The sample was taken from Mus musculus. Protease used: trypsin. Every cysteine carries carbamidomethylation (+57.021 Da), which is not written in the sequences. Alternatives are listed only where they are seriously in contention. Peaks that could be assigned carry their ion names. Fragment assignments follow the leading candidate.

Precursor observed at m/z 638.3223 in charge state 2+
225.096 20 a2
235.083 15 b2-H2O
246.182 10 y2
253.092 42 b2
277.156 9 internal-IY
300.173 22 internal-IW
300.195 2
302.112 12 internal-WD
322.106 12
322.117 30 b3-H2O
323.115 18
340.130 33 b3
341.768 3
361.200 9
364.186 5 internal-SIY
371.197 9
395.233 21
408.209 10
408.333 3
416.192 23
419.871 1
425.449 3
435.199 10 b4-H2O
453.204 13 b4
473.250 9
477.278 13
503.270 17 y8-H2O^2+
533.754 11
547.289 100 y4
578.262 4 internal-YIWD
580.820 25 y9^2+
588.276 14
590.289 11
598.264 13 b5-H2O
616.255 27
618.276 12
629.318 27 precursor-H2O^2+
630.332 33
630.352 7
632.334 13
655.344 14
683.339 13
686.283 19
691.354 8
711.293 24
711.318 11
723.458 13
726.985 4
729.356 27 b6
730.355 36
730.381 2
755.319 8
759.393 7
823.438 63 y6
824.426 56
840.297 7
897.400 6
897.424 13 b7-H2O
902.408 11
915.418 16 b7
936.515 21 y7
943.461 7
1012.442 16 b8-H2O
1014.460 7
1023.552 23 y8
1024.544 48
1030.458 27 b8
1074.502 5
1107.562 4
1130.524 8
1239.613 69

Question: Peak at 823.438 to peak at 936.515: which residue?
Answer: The step is 113.077; leucine or isoleucine (L/I) has residue mass 113.084 and matches it.

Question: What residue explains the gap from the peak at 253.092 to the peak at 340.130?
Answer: Between the peaks lies a gap of 87.038, matching serine (S), for which the residue mass is 87.032.

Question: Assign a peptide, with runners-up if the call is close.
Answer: DHSIYIWDVK
Chance of being right: 99%